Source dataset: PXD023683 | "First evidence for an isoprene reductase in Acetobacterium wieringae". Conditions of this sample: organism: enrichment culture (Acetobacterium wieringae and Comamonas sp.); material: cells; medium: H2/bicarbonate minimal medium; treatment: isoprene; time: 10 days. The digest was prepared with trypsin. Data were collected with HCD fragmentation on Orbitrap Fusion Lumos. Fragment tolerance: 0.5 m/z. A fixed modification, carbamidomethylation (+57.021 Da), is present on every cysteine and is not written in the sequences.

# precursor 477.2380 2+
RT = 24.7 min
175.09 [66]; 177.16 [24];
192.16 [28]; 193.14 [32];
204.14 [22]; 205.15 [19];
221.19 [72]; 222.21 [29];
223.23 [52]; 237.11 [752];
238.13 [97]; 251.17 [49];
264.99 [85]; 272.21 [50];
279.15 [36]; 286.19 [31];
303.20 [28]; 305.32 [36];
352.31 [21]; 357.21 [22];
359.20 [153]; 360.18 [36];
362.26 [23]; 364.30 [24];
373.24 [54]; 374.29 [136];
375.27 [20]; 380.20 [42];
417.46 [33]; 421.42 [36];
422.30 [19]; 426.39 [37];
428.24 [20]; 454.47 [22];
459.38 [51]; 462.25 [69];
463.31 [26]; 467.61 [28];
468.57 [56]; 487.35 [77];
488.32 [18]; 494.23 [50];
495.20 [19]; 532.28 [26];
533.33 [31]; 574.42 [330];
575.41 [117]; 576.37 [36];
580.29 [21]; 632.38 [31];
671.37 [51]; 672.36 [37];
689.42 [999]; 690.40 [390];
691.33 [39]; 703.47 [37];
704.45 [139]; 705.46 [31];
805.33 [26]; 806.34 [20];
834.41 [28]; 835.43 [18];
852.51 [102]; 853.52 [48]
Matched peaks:
175.09	y1
237.11	a2
264.99	b2
286.19	y2-17
303.20	y2
357.21	y3-17
362.26	b3-18
374.29	y3
375.27	y3+i
380.20	b3
487.35	y4
488.32	y4+i
574.42	y5
575.41	y5+i
580.29	b5
671.37	y6-18
689.42	y6
690.40	y6+i
834.41	y7-18
852.51	y7
853.52	y7+i
Call: TYDSLAQR
Confidence: confident, 99%
Formula: C40H64N12O15
Theoretical neutral mass: 952.4614 Da
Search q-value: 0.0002
Measured neutral mass: 952.461 Da
Order not fixed by the main ion series: none